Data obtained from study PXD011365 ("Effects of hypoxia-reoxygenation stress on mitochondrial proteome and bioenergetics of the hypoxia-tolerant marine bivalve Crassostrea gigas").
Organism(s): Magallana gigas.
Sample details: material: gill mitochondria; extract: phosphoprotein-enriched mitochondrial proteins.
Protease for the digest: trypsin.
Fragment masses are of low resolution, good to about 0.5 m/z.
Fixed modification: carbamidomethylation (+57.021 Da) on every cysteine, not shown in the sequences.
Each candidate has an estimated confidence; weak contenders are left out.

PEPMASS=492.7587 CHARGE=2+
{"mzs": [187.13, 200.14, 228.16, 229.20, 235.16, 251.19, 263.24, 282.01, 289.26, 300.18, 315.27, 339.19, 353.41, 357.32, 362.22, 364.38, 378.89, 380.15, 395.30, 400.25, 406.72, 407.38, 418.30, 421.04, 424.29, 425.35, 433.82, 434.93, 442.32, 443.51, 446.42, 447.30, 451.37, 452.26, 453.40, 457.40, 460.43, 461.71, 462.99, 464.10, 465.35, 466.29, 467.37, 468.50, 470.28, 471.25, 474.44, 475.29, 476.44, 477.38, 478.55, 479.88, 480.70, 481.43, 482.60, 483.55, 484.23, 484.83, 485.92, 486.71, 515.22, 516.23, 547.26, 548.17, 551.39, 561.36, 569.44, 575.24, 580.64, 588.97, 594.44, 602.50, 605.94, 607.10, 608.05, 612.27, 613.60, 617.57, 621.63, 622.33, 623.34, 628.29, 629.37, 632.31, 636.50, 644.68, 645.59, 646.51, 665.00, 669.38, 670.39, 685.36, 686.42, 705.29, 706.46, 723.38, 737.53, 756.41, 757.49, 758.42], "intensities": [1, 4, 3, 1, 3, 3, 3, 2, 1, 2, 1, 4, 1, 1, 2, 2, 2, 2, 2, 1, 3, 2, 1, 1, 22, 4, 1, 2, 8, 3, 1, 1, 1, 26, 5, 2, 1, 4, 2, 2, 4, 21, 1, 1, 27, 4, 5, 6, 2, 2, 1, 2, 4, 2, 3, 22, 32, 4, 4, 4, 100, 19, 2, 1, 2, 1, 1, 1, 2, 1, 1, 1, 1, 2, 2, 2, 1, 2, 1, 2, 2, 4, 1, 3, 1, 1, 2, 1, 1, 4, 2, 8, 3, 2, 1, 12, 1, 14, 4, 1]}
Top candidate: EGLGIPENR, 0.99
Elemental formula: C41H69N13O15
Precursor mass error: -0.8 ppm
Intensity explained: 44%
Bond coverage: 3 of 8
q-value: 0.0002
Measured neutral mass: 983.503 Da
Residues the ladder does not order: E1-L3, P6-R9
Fragment assignments:
339.19 → b4-H2O
452.26 → b5-H2O
453.40 → b5-H2O 13C
470.28 → b5
471.25 → b5 13C
483.55 → prec-H2O^2+
515.22 → y4
516.23 → y4 13C
628.29 → y5
629.37 → y5 13C
685.36 → y6
686.42 → y6 13C